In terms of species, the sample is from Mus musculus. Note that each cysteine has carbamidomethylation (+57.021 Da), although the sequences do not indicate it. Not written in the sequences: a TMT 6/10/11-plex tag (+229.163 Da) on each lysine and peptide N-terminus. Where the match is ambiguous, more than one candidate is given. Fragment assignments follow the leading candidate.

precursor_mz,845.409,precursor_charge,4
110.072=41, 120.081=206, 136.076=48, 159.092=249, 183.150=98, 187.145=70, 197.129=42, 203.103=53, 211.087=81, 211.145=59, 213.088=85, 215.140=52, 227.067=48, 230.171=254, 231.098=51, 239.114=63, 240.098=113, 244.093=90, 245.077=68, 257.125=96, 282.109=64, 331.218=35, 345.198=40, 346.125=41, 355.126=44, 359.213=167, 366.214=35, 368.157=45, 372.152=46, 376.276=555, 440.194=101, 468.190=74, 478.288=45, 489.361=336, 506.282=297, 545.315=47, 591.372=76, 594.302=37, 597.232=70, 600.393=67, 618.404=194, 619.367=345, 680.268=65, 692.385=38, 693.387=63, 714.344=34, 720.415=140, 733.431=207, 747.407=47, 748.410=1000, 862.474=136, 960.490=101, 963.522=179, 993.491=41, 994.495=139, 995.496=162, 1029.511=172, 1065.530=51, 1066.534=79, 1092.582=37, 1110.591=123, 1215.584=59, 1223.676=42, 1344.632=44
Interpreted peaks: [(376.276, "y(1)"), (489.361, "y(2)"), (618.404, "y(3)"), (733.431, "y(4)"), (862.474, "y(5)"), (963.522, "y(6)"), (1110.591, "y(7)"), (1223.676, "y(8)"), (359.213, "b(1)"), (506.282, "b(2)"), (619.367, "b(3)"), (748.410, "b(4)"), (960.490, "b(6)"), (600.393, "y(3)-H2O"), (1092.582, "y(7)-H2O"), (1029.511, "b(7)-H3PO4"), (1215.584, "b(8)-H3PO4"), (1344.632, "b(9)-H3PO4"), (331.218, "a(1)"), (478.288, "a(2)"), (591.372, "a(3)"), (720.415, "a(4)"), (187.145, "TL-CO internal"), (197.129, "TL-H2O internal"), (203.103, "ET-CO internal"), (213.088, "PD internal"), (215.140, "TL internal"), (227.067, "ED-H2O internal"), (231.098, "ET internal"), (244.093, "DQ internal"), (245.077, "ED internal"), (257.125, "QQ internal"), (346.125, "TED internal"), (372.152, "DQQ internal"), (120.081, "F immonium"), (159.092, "W immonium"), (230.171, "tag ion")]
Candidate sequences:
* EFLEPDS[Phospho]WETLDQQQLFTEDELK, probability 98%
Modifications: phosphorylation on S7; Chemical formula: C143[13C]8H227N30[15N]2O53P; Explained intensity: 77%; Bonds covered: 13 of 22; From protein: Nucleobindin-2 (Nucb2, P81117); Residues: 326-348; Neutral mass: 3377.607 Da; Stretches of unproven order: P5-D6, S7-Q15